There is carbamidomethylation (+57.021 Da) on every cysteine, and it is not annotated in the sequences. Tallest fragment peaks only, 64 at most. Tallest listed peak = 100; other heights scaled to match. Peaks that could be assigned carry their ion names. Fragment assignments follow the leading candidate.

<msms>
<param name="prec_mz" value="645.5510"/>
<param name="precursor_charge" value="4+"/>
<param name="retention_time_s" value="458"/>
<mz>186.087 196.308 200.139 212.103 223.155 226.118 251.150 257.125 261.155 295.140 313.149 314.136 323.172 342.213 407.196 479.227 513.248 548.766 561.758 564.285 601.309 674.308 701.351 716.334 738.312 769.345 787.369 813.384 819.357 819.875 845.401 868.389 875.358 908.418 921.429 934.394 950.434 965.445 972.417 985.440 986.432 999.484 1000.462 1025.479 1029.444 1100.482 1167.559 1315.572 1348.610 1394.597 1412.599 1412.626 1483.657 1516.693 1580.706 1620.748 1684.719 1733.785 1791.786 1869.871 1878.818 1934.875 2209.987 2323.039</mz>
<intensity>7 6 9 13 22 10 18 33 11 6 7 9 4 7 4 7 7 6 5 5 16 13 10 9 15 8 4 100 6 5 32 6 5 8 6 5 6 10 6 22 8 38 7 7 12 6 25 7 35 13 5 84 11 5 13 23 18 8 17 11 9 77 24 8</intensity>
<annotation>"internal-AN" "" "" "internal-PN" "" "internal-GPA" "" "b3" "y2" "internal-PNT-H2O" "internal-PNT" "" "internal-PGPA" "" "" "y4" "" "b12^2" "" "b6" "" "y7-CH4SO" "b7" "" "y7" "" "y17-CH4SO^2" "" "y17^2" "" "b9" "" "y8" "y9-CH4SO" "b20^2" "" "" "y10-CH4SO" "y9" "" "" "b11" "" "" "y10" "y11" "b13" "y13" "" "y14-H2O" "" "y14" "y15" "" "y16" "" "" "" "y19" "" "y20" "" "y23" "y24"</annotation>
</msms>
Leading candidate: AANLGHHSGPGPAPNTAGPHGSDM(+15.99)ANK
Conf.: 99%
Mods: oxidation on M24
Molecular formula: C106H163N37O37S
Share of listed intensity explained: 51%
Bonds covered: 18 of 26
Protein: Uncharacterized protein (SMACR_08340, A0A8S8ZIX7)
Position in protein: 321-347
Measured neutral mass: 2578.175 Da

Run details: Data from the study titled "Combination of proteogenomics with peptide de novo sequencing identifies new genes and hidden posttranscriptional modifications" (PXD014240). The sample analysed here came from Sordaria macrospora. Sample details: strain: R19027 (wild type); genotype: wild type; genome: PRJNA391581; material: mycelium; time: 7 days; medium: BMM liquid medium; method: trypsin digestion, pH 8. Cleaved with trypsin.